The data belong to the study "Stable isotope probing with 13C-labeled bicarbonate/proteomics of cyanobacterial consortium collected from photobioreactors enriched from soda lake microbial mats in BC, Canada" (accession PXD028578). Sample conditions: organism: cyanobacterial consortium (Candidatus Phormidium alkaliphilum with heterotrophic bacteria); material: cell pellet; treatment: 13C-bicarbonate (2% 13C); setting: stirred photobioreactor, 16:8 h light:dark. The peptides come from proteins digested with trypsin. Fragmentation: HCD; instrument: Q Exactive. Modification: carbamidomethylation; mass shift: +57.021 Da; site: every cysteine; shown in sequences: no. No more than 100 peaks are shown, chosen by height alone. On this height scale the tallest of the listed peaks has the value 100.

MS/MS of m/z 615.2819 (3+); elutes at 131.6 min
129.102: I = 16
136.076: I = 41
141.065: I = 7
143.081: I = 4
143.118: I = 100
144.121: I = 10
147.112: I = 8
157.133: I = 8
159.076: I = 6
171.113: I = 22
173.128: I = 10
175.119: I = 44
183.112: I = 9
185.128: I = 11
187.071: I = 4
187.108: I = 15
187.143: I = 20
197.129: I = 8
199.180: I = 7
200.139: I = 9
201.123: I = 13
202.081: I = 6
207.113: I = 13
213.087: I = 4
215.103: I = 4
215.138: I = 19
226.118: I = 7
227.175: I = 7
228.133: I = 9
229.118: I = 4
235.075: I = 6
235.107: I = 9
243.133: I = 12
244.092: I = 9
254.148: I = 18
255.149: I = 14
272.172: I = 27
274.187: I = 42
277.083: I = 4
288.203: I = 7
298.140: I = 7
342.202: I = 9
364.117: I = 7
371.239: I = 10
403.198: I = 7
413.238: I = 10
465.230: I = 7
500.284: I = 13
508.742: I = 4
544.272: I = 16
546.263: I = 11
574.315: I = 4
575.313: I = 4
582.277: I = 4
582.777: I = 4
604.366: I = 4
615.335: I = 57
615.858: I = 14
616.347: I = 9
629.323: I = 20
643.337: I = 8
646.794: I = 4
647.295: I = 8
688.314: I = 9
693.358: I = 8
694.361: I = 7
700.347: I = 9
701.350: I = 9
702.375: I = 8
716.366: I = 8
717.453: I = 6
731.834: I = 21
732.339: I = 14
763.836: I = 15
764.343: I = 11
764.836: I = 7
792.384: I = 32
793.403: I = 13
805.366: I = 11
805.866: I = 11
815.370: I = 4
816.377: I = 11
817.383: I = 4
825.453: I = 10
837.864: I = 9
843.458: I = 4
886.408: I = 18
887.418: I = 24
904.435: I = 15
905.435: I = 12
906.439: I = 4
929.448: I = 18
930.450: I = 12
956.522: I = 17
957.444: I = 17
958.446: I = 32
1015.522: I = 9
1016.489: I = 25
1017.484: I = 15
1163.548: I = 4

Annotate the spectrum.
mz,ion
175.119,y1 +R
272.172,y2 +P
371.239,y3 +V
500.284,y4 +E
629.323,y5 +E
792.384,y6 +Y
929.448,y7 +H
465.230,y7 2+
1016.489,y8 +S
508.742,y8 2+
1163.548,y9 +F
582.277,y9 2+
646.794,y10 2+ +E
763.836,y12 2+ +SM(+15.99)
171.113,b2 +GI
731.834,y12-CH4SO 2+
143.118,a2
364.117,internal SM(+15.99)E
136.076,imm Y
144.121,a2 iso1
582.777,y9 2+ iso1
732.339,y12-CH4SO 2+ iso1
764.343,y12 2+ iso1
930.450,y7 iso1
1017.484,y8 iso1

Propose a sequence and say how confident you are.
GIFSM(+15.99)EFSHYEEVPR
ID confidence: secure

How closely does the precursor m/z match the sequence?
That is an error of -0.4 ppm, since the calculated m/z is 615.2822.